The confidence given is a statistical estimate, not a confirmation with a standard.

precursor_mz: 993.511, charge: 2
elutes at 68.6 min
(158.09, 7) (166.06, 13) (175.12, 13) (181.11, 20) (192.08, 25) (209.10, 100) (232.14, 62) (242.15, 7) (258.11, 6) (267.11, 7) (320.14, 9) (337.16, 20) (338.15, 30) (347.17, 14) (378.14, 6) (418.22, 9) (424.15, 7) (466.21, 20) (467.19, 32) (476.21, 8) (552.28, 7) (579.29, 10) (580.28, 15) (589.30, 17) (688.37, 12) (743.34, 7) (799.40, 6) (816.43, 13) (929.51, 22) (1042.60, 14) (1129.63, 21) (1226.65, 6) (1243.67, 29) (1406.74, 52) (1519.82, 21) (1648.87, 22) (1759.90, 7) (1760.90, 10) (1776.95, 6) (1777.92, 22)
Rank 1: AHQ[+0.9840]EIYNSLLQVLEDGR, probability 0.98
PTMs: deamidation on Q3
Monoisotopic mass: 1984.9854 Da
Intensity explained: 84%
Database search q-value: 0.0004
From protein: ATP-dependent Clp protease ATP-binding subunit ClpC1 (clpC1, A0R574)
Precursor neutral mass: 1985.007 Da
Peak labels: 158.09: y1-NH3, 175.12: y1, 181.11: a2, 209.10: b2, 232.14: y2, 242.15: internal LQ, 267.11: internal HQ[+0.9840], 320.14: b3-H2O, 338.15: b3, 347.17: y3, 467.19: b4, 476.21: y4, 552.28: a5, 580.28: b5, 589.30: y5, 688.37: y6, 743.34: b6, 799.40: y7-NH3, 816.43: y7, 929.51: y8, 1042.60: y9, 1129.63: y10, 1226.65: y11-NH3, 1243.67: y11, 1406.74: y12, 1519.82: y13, 1648.87: y14, 1759.90: y15-H2O, 1760.90: y15-H2O isotope, 1777.92: y15

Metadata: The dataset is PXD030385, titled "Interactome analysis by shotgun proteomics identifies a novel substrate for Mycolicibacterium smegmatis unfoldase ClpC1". The sample comes from Mycolicibacterium smegmatis MC2 155. Sample details: strain: MC2155; treatment: anti-FLAG co-immunoprecipitation. Protein cleavage by trypsin. What were the spectra measured on? Q Exactive.